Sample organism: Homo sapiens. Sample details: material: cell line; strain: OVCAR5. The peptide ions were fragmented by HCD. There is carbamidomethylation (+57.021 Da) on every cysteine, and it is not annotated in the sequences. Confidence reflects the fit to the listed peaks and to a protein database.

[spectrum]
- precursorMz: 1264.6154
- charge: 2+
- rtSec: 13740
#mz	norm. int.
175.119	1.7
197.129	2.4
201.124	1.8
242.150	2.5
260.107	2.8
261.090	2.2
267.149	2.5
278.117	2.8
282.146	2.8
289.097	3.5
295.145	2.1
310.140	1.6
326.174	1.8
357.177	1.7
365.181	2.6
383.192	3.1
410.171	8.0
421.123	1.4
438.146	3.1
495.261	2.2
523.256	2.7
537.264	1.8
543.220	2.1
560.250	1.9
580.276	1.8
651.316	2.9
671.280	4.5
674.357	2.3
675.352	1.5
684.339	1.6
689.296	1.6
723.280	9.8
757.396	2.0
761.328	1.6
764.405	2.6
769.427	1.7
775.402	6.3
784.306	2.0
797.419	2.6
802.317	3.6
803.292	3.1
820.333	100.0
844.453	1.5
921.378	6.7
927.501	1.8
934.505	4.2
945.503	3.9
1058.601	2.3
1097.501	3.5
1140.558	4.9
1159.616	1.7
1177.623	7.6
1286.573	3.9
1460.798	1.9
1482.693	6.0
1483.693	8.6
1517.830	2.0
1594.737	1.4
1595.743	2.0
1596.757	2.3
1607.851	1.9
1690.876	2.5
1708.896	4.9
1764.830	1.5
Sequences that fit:
  FFDIQLGIKDPSVFTPPSTCQM, very high, 99%
Modified residues: only the fixed ones
Molecular formula: C115H174N26O34S2
Calculated mass: 2527.2127 Da
Mass error: +1.4 ppm
Cleavages seen: 13 of 21
Residues whose order the peaks leave open: G7-I8, K9-D10, P11-V13, P17-T19, Q21-M22
Fragment annotation:
242.150: internal-IQ
260.107: y_2-H2O
261.090: y_2-NH3
267.149: a_2
278.117: y_2
282.146: internal-PPS
289.097: internal-CQ
295.145: b_2
357.177: internal-DIQ
383.192: internal-TPPS
410.171: b_3
421.123: y_3-NH3
438.146: y_3
495.261: a_4
523.256: b_4
543.220: internal-PPSTC
651.316: b_5
671.280: internal-PPSTCQ
723.280: y_6
764.405: b_6
802.317: y_7-H2O
820.333: y_7
921.378: y_8
934.505: b_8
1159.616: b_10-H2O
1177.623: b_10
1460.798: b_13
1594.737: y_14
1595.743: y_14 isotope
1596.757: y_14 2nd isotope
1607.851: b_14
1690.876: b_15-H2O
1708.896: b_15
1764.830: y_16